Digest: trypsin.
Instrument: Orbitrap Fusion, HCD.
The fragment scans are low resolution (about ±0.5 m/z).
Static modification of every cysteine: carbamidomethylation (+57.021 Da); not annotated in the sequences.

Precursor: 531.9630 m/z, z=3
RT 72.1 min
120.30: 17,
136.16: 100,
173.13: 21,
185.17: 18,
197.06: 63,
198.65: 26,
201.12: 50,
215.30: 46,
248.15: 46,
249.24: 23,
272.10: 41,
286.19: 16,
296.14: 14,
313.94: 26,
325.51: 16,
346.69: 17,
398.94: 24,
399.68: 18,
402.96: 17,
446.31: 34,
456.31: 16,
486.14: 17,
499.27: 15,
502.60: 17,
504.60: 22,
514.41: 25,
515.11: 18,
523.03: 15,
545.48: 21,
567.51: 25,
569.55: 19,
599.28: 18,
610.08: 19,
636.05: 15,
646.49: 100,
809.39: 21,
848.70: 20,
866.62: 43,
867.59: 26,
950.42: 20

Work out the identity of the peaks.
y2 +TK at 248.15; y4 +VV at 446.31; y5 +V at 545.48; y6 +T at 646.49; y7 +Y at 809.39; y8 +G at 866.62; b5 at 514.41; y11-H2O(2+) at 567.51; b3-H2O at 296.14; a2 at 215.30; a3 at 286.19; imm Y at 136.16; y8 13C at 867.59

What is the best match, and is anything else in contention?
EIAEALTGYTVVVTK
Confidence in the match: confident

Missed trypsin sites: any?
Missed cleavages: none.

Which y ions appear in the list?
y2, y4, y5, y6, y7 and y8.